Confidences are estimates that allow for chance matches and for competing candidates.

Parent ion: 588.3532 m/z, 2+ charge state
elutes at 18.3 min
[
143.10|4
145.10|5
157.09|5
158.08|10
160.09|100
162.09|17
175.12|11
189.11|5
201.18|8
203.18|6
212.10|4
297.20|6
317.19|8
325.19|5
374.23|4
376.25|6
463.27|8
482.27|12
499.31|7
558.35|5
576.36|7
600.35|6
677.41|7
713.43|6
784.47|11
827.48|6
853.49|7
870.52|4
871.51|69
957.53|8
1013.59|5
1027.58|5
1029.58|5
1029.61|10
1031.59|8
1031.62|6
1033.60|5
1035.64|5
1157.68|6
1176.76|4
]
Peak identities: 482.27 is y5-NH3, 784.47 is y8, 175.12 is y1, 463.27 is b2, 499.31 is y5, 677.41 is b4, 576.36 is b3, 600.35 is y6, 713.43 is y7, 558.35 is b3-H2O
Likeliest peptide: [iTRAQ8plex]-SAITPGGLR [confident, 99%]
Modified residues: an iTRAQ 8-plex tag on the N-terminus | Precursor error: -5.0 ppm | Bond coverage: 5 of 8 | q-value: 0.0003 | Precursor neutral mass: 1174.692 Da

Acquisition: The material is from Mus musculus. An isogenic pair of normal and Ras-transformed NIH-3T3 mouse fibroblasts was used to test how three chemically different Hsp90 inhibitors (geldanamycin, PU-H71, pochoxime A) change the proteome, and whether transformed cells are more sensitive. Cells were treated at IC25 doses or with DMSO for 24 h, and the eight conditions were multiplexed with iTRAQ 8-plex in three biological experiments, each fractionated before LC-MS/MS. Conditions of this sample: material: cultured fibroblast cells; time: 24 h treatment; medium: DMEM with 10% fetal bovine serum; mixed in run: normal NIH-3T3 and Ras-transformed NIH-3T3 cells treated with vehicle (DMSO), geldanamycin, PU-H71 or pochoxime A. The sample was digested using trypsin. Instrument | TripleTOF 5600.